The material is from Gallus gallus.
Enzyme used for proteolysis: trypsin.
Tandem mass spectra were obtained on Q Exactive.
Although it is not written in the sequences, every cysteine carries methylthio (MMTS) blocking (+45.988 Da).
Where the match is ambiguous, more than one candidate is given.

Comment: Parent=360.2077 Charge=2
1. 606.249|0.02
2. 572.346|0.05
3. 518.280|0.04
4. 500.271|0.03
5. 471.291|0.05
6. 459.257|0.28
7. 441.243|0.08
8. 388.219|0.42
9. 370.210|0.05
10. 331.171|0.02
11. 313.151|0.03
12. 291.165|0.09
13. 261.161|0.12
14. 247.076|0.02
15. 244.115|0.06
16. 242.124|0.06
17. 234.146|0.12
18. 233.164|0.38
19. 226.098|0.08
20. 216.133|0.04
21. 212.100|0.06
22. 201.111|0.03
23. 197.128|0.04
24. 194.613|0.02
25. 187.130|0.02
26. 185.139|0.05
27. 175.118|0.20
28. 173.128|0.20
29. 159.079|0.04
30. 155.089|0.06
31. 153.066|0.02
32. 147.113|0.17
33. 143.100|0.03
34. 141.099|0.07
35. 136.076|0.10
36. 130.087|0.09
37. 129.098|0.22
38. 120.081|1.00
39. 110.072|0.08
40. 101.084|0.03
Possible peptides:
1) FLAPGSK: 99%
Elemental formula: C34H54N8O9
Precursor error: -0.7 ppm
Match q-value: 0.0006
Order taken from the database: none
Assigned peaks:
147.113 → y1
234.146 → y2
291.165 → y3
388.219 → y4
194.613 → y4++
459.257 → y5
572.346 → y6
261.161 → b2
130.087 → y1-NH3
216.133 → y2-H2O
370.210 → y4-H2O
441.243 → y5-H2O
233.164 → a2
313.151 → int(APGS)
120.081 → imm(F)